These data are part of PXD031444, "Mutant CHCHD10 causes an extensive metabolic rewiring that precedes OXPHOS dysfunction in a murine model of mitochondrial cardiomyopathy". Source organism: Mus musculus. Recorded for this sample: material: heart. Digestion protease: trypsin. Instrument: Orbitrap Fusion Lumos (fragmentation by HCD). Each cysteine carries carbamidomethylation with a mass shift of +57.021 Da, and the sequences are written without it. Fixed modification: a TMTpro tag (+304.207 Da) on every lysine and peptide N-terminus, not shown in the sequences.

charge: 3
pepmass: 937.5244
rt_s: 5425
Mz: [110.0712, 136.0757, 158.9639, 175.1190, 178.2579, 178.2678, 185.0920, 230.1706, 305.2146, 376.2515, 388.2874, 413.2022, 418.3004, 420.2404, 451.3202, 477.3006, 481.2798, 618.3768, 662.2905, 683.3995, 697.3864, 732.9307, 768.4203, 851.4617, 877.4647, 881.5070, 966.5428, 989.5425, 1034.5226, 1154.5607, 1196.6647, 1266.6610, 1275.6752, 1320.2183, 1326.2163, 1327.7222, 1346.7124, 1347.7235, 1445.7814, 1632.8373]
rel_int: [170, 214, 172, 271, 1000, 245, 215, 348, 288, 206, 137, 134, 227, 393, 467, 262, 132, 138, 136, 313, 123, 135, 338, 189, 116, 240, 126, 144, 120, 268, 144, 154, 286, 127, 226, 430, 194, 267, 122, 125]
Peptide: DVVEKGEVAGQTLSLMEQLR (prob. 90%)
Modifications: only the fixed ones; Chemical formula: C109[13C]14H210N28[15N]4O39S; Monoisotopic mass: 2809.5505 Da; Precursor mass error: +0.3 ppm; Intensity explained: 27%; Cleavages seen: 7 of 19; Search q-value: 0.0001; Protein: Glutamine--tRNA ligase (Qars1, Q8BML9); Precursor neutral mass: 2809.551 Da; Residues the ladder does not order: E4-E7, G10-T12, L13-L19
What each peak is: 175.1190 y(1), 305.2146 tag ion, 420.2404 b(1), 618.3768 b(3), 683.3995 b(7)^2, 732.9307 b(8)^2, 989.5425 y(8), 1275.6752 y(11), 1346.7124 y(12), 1347.7235 y(12) isotope, 1445.7814 y(13)